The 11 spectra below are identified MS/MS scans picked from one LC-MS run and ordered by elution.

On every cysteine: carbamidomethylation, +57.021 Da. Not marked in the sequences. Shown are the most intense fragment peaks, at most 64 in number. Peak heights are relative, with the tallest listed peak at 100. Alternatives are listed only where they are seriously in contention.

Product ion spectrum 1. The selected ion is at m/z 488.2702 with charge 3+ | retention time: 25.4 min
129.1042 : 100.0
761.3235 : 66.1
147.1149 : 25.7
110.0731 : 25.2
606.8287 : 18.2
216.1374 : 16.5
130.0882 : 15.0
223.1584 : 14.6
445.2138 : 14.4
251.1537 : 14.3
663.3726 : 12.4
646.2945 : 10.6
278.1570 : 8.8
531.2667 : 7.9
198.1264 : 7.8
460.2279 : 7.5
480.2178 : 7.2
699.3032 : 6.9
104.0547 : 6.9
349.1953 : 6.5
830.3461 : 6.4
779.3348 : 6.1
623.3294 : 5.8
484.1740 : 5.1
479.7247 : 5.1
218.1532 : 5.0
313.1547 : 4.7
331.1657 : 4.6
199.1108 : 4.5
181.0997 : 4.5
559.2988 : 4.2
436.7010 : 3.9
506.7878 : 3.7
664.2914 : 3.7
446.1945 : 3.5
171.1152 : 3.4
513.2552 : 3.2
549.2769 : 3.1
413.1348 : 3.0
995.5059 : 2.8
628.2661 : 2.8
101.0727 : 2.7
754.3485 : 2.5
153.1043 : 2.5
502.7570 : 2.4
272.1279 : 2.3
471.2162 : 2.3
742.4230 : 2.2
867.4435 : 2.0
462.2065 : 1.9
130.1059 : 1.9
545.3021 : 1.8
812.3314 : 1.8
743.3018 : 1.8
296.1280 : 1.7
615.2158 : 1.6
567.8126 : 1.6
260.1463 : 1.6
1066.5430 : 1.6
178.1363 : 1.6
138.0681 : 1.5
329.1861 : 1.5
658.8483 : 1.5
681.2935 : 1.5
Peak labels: y1 at 147.1149; y2 at 218.1532; y7 at 742.4230; y9^2 at 506.7878; y11^2 at 606.8287; y12^2 at 663.3726; b2 at 251.1537; b9^2 at 502.7570; b10^2 at 559.2988; b11^2 at 623.3294; b12^2 at 658.8483; y1-H2O at 129.1042; y1-NH3 at 130.0882; y3-NH3 at 329.1861; a2 at 223.1584; Q immonium at 101.0727; H immonium at 110.0731; y1-H2O iso1 at 130.1059
First choice: HLAENRPEGLQAK (prob. 0.99)
Mods: none | Bonds covered: 8 of 12

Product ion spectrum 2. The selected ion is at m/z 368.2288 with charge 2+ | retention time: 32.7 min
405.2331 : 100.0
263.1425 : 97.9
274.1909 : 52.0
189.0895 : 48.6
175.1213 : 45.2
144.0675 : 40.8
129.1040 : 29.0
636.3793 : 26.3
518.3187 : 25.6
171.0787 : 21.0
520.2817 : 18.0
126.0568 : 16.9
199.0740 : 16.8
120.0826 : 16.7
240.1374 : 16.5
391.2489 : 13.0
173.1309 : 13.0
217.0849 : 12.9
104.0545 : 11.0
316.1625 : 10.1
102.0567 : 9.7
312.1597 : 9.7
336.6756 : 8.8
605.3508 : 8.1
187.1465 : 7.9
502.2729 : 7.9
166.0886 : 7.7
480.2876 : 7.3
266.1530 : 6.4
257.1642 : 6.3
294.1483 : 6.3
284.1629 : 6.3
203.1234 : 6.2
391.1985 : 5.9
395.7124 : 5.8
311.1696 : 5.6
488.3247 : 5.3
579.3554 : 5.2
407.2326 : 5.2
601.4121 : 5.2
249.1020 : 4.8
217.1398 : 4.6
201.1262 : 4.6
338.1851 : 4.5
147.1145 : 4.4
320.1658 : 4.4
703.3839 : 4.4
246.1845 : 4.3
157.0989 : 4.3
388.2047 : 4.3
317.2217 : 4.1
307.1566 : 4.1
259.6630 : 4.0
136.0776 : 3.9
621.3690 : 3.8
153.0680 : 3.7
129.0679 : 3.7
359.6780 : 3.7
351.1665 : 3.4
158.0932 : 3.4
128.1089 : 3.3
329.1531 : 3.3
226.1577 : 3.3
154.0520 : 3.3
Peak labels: y1 at 147.1145; y2 at 246.1845; y3 at 317.2217; y4 at 480.2876; y5 at 579.3554; y6 at 636.3793; b2 at 157.0989; a2 at 129.1040; Y immonium at 136.0776
First choice: VGVYAVK (prob. 0.90)
Mods: none | Bonds covered: 6 of 6

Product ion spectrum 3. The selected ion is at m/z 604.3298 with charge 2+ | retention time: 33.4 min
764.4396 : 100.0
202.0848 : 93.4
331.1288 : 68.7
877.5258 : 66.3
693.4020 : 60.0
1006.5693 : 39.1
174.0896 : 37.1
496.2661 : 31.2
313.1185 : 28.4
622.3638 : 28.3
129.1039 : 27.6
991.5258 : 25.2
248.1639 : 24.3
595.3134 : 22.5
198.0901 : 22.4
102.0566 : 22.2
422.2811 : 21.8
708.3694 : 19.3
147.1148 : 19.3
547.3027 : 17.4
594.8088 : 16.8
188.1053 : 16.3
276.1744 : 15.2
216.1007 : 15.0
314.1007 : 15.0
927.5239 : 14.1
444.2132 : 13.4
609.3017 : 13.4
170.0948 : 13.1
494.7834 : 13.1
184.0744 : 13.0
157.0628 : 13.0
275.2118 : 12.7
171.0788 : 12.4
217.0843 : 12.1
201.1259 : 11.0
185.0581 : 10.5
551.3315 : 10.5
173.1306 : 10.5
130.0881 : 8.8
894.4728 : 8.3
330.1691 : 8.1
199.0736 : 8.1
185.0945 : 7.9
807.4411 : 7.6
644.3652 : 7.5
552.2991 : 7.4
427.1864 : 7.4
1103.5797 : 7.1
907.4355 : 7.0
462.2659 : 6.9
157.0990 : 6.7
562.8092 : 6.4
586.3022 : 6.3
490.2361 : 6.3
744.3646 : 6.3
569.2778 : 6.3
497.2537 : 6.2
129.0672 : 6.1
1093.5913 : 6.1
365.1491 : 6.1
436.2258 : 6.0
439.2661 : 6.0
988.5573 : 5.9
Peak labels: y1 at 147.1148; y2 at 275.2118; y3 at 422.2811; y5 at 622.3638; y6 at 693.4020; y7 at 764.4396; y8 at 877.5258; y8^2 at 439.2661; y9 at 1006.5693; y10^2 at 547.3027; b2 at 202.0848; b3 at 331.1288; b4 at 444.2132; y1-H2O at 129.1039; y1-NH3 at 130.0881; y9-H2O at 988.5573; y9-H2O^2 at 494.7834; b2-H2O at 184.0744; b2-NH3 at 185.0581; b3-H2O at 313.1185; b3-NH3 at 314.1007; b4-NH3 at 427.1864; a2 at 174.0896; internal-SE-H2O at 199.0736; internal-SE at 217.0843; internal-FK at 276.1744; internal-SEL at 330.1691; E immonium at 102.0566
First choice: NSELAAAEFKK (prob. 0.99)
Mods: none | Bonds covered: 9 of 10
Probable second peptide in the scan: QSPSVVM(ox)VDTK/2 at m/z 603.81, with b2 at 216.1007; y2 at 248.1639; y5 at 609.3017; y6 at 708.3694; y7 at 807.4411; y8 at 894.4728; y9 at 991.5258

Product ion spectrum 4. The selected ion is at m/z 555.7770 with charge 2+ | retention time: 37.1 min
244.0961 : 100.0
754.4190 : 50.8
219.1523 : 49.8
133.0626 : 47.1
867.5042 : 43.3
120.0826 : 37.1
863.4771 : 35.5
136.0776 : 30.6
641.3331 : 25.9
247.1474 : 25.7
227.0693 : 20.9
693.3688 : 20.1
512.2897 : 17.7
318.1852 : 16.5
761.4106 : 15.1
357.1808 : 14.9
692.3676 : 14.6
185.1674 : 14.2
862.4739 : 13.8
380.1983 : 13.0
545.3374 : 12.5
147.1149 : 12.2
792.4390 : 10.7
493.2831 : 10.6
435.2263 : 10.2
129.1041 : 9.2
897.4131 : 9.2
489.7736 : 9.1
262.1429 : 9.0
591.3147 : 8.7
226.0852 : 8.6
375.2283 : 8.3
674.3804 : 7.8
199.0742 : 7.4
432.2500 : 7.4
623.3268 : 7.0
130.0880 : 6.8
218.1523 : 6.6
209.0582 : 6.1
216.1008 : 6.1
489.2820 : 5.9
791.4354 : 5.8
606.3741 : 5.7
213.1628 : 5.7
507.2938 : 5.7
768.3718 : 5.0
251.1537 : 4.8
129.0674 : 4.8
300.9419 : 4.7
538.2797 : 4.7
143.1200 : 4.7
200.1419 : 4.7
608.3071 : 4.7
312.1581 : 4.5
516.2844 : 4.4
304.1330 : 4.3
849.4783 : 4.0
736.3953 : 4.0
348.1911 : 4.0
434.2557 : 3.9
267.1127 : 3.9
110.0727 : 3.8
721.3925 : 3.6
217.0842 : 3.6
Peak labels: y1 at 147.1149; y2 at 218.1523; y4 at 432.2500; y5 at 545.3374; y6 at 674.3804; y7 at 761.4106; y1-H2O at 129.1041; y1-NH3 at 130.0880; y2-H2O at 200.1419; Y immonium at 136.0776
First choice: EGYSEIDVAK (prob. 0.90)
Mods: none | Bonds covered: 6 of 9
Probable second peptide in the scan: DQIIEHLDK/2 at m/z 555.80, with b2 at 244.0961; y2 at 262.1429; b3 at 357.1808; y3 at 375.2283; y4 at 512.2897; y5 at 641.3331; y6 at 754.4190; y7 at 867.5042

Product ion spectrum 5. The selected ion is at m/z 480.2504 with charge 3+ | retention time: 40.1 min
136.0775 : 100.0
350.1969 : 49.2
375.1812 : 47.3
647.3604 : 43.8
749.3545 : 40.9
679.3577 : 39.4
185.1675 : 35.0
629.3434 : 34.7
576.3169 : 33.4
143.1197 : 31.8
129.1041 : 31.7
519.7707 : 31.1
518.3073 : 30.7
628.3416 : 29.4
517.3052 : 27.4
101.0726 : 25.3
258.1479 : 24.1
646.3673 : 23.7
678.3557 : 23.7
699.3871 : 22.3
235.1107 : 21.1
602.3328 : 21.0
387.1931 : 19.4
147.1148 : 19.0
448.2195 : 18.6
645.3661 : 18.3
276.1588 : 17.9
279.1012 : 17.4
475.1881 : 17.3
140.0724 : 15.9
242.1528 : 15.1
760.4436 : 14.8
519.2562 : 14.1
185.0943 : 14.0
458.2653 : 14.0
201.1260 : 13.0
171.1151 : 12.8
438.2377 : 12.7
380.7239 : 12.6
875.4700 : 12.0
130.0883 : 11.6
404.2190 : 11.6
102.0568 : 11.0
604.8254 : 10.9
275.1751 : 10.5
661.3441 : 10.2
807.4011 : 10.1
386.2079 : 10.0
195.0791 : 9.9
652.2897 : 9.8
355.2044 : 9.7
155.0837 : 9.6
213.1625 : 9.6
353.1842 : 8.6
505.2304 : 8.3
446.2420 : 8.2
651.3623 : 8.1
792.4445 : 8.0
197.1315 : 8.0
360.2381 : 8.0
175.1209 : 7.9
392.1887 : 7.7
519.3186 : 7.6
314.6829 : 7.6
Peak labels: y1 at 147.1148; y3 at 360.2381; y5 at 576.3169; y6 at 647.3604; y7 at 760.4436; y7^2 at 380.7239; y8 at 875.4700; y8^2 at 438.2377; y9^2 at 519.7707; y11^2 at 604.8254; y1-H2O at 129.1041; y1-NH3 at 130.0883; y6-H2O at 629.3434; a1 at 102.0568; internal-DLAS at 387.1931; internal-LYD at 392.1887; Y immonium at 136.0775
First choice: ETGLYDLASEGRK (prob. 0.99)
Mods: none | Bonds covered: 8 of 12
Probable second peptide in the scan: KLSEYGLQLQEK/3 at m/z 479.27, with y2 at 276.1588; y3 at 404.2190; b4 at 458.2653; y4 at 517.3052; y5 at 645.3661; b6 at 678.3557

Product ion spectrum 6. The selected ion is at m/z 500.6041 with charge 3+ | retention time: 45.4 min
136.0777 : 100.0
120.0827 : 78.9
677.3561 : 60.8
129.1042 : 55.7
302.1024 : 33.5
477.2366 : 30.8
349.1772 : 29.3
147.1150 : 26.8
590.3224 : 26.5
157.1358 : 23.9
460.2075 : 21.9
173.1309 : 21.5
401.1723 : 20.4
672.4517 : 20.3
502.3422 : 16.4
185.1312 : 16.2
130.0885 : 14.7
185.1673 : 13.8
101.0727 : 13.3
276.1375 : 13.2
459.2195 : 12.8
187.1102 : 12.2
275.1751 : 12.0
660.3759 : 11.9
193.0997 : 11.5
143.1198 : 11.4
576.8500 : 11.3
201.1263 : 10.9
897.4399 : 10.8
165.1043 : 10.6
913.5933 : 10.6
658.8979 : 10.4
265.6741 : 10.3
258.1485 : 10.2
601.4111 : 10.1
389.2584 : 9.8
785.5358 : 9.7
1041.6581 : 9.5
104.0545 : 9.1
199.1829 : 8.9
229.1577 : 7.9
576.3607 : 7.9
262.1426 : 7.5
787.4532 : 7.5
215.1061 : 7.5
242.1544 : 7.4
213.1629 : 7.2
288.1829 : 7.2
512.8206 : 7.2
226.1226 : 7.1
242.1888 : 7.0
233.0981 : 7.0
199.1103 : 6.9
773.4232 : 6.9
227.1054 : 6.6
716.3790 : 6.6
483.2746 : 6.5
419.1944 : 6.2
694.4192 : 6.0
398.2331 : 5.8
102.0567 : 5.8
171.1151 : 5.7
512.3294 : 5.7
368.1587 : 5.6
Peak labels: y1 at 147.1150; y2 at 262.1426; y3 at 349.1772; y4 at 477.2366; y5 at 590.3224; y6 at 677.3561; y8 at 897.4399; b2 at 242.1888; b6 at 660.3759; y1-H2O at 129.1042; y1-NH3 at 130.0885; y4-H2O at 459.2195; y4-NH3 at 460.2075; internal-SL-CO at 173.1309; internal-DV-CO at 187.1102; internal-SL at 201.1263; internal-DV at 215.1061; internal-LQ at 242.1544; Q immonium at 101.0727; F immonium at 120.0827; Y immonium at 136.0777
First choice: LKDVFGYSLQSDK (prob. 0.99)
Mods: none | Bonds covered: 9 of 12

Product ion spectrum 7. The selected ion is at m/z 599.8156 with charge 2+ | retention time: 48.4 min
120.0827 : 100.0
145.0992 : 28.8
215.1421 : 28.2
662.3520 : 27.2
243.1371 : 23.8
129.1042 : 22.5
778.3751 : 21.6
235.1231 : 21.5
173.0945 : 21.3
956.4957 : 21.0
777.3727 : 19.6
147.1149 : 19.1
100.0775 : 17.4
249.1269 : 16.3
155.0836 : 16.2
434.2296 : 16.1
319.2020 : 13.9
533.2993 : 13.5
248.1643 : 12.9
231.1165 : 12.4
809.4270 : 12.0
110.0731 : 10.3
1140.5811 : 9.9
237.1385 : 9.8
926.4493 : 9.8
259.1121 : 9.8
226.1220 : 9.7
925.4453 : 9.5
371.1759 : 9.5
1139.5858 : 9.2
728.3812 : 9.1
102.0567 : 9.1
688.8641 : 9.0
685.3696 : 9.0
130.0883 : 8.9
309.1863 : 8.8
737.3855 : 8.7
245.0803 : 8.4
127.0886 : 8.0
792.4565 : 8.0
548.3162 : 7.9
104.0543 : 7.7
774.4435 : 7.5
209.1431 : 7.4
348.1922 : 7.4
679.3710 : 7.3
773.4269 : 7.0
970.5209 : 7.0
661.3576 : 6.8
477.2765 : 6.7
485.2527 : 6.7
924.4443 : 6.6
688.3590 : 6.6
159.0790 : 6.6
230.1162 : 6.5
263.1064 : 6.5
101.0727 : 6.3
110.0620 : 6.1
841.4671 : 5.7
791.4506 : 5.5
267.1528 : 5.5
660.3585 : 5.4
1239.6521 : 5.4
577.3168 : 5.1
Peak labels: y1 at 147.1149; y5 at 477.2765; y6 at 548.3162; y7 at 662.3520; y8 at 809.4270; y9 at 956.4957; b2 at 243.1371; y1-H2O at 129.1042; y1-NH3 at 130.0883; a2 at 215.1421; E immonium at 102.0567; F immonium at 120.0827
First choice: LEFFNAGSSVK (prob. 0.90)
Mods: none | Bonds covered: 6 of 10

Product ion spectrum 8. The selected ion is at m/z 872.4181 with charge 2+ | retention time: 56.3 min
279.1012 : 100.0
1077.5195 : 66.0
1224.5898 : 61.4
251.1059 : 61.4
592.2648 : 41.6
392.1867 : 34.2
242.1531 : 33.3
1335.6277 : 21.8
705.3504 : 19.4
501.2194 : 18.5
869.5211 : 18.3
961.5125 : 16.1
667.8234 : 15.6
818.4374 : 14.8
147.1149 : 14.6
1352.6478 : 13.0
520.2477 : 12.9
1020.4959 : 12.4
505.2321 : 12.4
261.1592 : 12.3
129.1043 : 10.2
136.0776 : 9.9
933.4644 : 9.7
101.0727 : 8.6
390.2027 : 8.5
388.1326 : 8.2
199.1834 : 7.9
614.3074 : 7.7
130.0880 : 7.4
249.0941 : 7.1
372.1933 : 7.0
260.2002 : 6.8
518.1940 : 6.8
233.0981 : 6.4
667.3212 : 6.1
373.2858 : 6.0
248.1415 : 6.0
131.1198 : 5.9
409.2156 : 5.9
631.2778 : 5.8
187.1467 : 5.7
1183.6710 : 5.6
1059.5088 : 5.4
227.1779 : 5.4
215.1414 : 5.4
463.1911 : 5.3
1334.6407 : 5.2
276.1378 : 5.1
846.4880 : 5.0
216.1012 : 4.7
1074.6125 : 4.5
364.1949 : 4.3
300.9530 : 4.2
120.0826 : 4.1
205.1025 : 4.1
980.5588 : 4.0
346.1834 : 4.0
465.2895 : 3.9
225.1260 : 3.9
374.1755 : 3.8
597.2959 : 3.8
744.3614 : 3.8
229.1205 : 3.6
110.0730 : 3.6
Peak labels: y1 at 147.1149; y2 at 261.1592; y3 at 390.2027; y4 at 505.2321; y5 at 592.2648; y6 at 705.3504; y7 at 818.4374; y8 at 933.4644; y9 at 1020.4959; y10 at 1077.5195; y11 at 1224.5898; y12 at 1352.6478; b2 at 279.1012; b3 at 392.1867; b4 at 520.2477; b5 at 667.3212; y1-H2O at 129.1043; y1-NH3 at 130.0880; y3-H2O at 372.1933; y10-H2O at 1059.5088; y12-H2O at 1334.6407; y12-NH3 at 1335.6277; y12-H2O^2 at 667.8234; b3-H2O at 374.1755; a2 at 251.1059; a3 at 364.1949; internal-LL-CO at 199.1834; internal-LL at 227.1779; internal-DL at 229.1205; internal-IQ at 242.1531; internal-QF-CO at 248.1415; internal-QF at 276.1378; Q immonium at 101.0727; F immonium at 120.0826; Y immonium at 136.0776
First choice: DYIQFGSDLLSDENK (prob. 0.99)
Mods: none | Bonds covered: 13 of 14

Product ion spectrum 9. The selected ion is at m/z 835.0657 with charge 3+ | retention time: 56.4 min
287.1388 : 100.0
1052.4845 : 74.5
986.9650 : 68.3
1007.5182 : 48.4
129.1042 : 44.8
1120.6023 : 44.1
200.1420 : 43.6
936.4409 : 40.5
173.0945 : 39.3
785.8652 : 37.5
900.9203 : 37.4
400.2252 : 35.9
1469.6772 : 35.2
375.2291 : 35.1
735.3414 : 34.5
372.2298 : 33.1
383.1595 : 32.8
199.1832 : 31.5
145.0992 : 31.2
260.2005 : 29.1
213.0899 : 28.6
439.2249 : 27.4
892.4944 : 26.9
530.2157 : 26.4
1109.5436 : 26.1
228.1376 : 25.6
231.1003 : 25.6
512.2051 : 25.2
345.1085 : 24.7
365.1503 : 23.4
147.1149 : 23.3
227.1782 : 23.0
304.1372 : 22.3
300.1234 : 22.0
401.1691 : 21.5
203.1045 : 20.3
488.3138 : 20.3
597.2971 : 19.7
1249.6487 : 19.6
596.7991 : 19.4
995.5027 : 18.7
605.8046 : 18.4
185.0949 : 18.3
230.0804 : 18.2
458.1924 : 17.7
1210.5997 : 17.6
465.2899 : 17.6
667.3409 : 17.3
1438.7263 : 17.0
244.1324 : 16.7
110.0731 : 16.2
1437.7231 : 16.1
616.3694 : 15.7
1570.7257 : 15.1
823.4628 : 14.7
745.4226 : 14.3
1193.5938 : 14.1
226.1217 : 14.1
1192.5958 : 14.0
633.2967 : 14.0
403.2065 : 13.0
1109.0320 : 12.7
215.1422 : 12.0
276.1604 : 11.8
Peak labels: y1 at 147.1149; y2 at 276.1604; y3 at 439.2249; y5 at 667.3409; y8 at 995.5027; y12 at 1469.6772; y12^2 at 735.3414; y13 at 1570.7257; y13^2 at 785.8652; y15^2 at 900.9203; y16^2 at 936.4409; y17^2 at 986.9650; y18^2 at 1052.4845; y19^2 at 1109.0320; b2 at 173.0945; b3 at 287.1388; b4 at 400.2252; y1-H2O at 129.1042; a2 at 145.0992; a4 at 372.2298; internal-MTA at 304.1372; internal-GDID at 401.1691; internal-TAMV at 403.2065
First choice: TANIMTAMVTPFDDRGDIDYEK (prob. 0.99)
Mods: none | Bonds covered: 13 of 21
Probable second peptide in the scan: ETSTELDFEQIDKL/2 at m/z 834.42, with b2 at 231.1003; y2 at 260.2005; y3 at 375.2291; y4 at 488.3138; y6 at 745.4226; y7 at 892.4944; y8 at 1007.5182; y9 at 1120.6023; y10 at 1249.6487; y12 at 1437.7231

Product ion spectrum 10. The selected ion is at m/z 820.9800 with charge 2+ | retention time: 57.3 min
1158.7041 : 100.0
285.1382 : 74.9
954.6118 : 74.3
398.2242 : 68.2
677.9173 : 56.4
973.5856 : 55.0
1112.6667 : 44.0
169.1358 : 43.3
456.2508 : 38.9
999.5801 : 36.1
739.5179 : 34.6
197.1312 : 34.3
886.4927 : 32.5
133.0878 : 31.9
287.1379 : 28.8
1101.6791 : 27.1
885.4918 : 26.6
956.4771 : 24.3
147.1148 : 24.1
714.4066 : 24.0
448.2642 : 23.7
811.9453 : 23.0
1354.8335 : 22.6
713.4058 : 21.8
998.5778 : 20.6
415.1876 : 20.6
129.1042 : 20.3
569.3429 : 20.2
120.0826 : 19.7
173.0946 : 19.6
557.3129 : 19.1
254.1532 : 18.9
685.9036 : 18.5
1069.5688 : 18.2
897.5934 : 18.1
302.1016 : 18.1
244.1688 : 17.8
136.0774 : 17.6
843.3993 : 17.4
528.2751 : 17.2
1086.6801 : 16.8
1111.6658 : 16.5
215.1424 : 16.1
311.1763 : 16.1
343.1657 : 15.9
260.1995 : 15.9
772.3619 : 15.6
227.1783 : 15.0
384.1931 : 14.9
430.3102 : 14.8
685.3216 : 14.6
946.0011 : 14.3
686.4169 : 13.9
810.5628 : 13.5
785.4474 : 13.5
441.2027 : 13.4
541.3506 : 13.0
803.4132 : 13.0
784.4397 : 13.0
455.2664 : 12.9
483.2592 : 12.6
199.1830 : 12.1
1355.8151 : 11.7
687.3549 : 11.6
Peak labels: y1 at 147.1148; y2 at 260.1995; y4 at 430.3102; y7 at 739.5179; y8 at 810.5628; y9 at 897.5934; y10 at 954.6118; y11 at 1101.6791; y12 at 1158.7041; y14 at 1354.8335; y14^2 at 677.9173; b2 at 173.0946; b3 at 287.1379; b4 at 384.1931; b5 at 483.2592; b7 at 687.3549; y1-H2O at 129.1042; a5 at 455.2664; internal-PVG at 254.1532; internal-NPV at 311.1763; F immonium at 120.0826
First choice: TANPVGFGSAPIVAVIK (prob. 0.99)
Mods: none | Bonds covered: 12 of 16

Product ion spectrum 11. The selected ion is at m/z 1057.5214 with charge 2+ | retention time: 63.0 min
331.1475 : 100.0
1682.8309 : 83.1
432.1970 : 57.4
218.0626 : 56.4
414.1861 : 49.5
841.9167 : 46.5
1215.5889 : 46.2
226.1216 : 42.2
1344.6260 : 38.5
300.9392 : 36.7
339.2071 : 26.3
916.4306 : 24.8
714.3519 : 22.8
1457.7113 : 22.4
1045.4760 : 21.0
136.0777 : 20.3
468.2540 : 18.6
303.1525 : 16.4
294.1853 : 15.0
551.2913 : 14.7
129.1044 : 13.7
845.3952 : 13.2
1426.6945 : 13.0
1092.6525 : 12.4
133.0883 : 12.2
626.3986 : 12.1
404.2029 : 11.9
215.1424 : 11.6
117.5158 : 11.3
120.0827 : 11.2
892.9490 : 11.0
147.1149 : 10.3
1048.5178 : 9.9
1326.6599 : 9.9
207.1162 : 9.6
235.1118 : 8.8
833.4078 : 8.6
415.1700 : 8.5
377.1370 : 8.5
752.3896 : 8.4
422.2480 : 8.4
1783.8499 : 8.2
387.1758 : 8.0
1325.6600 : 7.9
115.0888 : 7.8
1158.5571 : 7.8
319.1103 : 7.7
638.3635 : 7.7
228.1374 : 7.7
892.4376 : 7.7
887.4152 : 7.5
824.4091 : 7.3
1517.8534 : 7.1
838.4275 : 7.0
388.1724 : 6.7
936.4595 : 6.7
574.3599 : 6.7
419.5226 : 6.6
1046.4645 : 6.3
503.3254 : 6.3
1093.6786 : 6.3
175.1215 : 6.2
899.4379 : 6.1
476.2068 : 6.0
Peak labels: y1 at 147.1149; y2 at 294.1853; y3 at 422.2480; y4 at 551.2913; y5 at 714.3519; y6 at 845.3952; y7 at 916.4306; y8 at 1045.4760; y9 at 1158.5571; y10 at 1215.5889; y11 at 1344.6260; y12 at 1457.7113; y14 at 1682.8309; y14^2 at 841.9167; y15 at 1783.8499; y15^2 at 892.4376; b2 at 218.0626; b3 at 331.1475; b4 at 432.1970; b8 at 899.4379; y1-H2O at 129.1044; y14-NH3^2 at 833.4078; b4-H2O at 414.1861; b7-H2O at 752.3896; a3 at 303.1525; a4 at 404.2029; p-H2O^2 at 1048.5178; internal-LT at 215.1424; internal-PQ at 226.1216; internal-PQL at 339.2071; F immonium at 120.0827; Y immonium at 136.0777
First choice: CGLTPQLEGLEAMYEQFK (prob. 0.90)
Mods: only the fixed ones | Bonds covered: 15 of 17

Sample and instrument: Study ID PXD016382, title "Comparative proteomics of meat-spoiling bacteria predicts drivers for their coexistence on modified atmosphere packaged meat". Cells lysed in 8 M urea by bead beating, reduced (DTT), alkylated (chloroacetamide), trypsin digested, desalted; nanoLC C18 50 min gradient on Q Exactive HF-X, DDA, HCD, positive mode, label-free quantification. Conditions of this sample: material: bacterial cells; medium: meat simulation medium; time: exponential growth phase. The proteins were cleaved with trypsin. Fragmentation was carried out by HCD, with Q Exactive HF-X as the instrument.